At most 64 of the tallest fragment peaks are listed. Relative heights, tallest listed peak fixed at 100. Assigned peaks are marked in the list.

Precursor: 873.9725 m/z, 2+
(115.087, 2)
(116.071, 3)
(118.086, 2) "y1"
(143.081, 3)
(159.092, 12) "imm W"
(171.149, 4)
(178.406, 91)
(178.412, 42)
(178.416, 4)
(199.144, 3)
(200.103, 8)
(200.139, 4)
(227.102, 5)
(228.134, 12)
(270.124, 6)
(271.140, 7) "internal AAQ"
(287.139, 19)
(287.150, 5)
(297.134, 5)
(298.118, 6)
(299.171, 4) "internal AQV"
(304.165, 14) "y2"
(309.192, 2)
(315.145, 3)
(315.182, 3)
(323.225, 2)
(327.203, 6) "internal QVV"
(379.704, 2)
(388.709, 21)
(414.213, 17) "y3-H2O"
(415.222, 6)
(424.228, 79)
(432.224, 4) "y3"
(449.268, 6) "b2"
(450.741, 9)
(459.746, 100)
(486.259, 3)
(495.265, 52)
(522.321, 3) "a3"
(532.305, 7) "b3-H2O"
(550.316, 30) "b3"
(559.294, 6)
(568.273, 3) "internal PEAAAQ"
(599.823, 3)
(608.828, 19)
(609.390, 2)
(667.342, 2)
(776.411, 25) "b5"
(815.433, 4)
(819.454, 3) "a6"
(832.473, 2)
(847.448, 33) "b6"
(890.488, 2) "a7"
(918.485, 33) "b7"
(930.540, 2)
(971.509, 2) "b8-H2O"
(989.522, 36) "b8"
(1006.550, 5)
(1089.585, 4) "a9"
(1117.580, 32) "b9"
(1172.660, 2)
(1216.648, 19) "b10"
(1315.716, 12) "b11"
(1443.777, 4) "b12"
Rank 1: (+304.21)-GSTPEAAAQVVQWV
Confidence: 99%
Not ruled out: none
Mods: a TMTpro tag on the N-terminus; Formula: C72[13C]7H124N18[15N]2O24; Precursor mass error: +1.8 ppm; Source protein: Elongation factor 1-gamma (EEF1G, P26641); Location: 86-99; Protein's organism: Homo sapiens; Order not shown by the fragments: G1-S2, P4-E5

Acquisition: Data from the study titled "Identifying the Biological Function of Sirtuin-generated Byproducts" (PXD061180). Species of origin: Homo sapiens. Recorded for this sample: strain: HCT116; material: cell lysate; extract: soluble fraction after 48-58 °C heat gradient; multiplexed treatments: water control, O-acetyl-ADP-ribose, ADP-ribose, nicotinamide, NAD, AMP (1 mM each). The protease used was trypsin. Fragment spectra were generated by HCD and measured on Orbitrap Fusion Lumos.